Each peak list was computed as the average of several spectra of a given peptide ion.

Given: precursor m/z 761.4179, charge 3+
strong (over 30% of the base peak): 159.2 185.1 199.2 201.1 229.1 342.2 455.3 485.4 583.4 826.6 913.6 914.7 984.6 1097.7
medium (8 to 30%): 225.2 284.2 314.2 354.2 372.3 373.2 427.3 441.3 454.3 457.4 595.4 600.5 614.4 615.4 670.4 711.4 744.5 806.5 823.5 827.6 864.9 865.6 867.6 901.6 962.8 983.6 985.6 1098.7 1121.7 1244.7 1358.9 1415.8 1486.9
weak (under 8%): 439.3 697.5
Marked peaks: [(201.1, "a2"), (229.1, "b2"), (314.2, "a3"), (342.2, "b3"), (372.3, "y3"), (427.3, "a4"), (455.3, "b4"), (457.4, "y8(2+)"), (485.4, "y4"), (600.5, "y5"), (697.5, "a7"), (711.4, "y6-H2O"), (826.6, "y7"), (827.6, "y7 13C"), (864.9, "y17(2+)"), (867.6, "b9"), (913.6, "y8"), (984.6, "y9"), (985.6, "y9 13C"), (1097.7, "y10"), (1098.7, "y10 13C"), (1244.7, "y11"), (1358.9, "y12"), (1415.8, "y13"), (1486.9, "y14")]
Peptide call: LDILVNGAAGNFLASPEDLKPK, probability 99%
Modifications: none; Chemical formula: C103H168N26O32; Theoretical neutral mass: 2281.2318 Da; Intensity explained: 64%

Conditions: Sample organism: Zea mays. Fragment ions were generated by HCD. Fragment masses are of low resolution, good to about 0.5 m/z.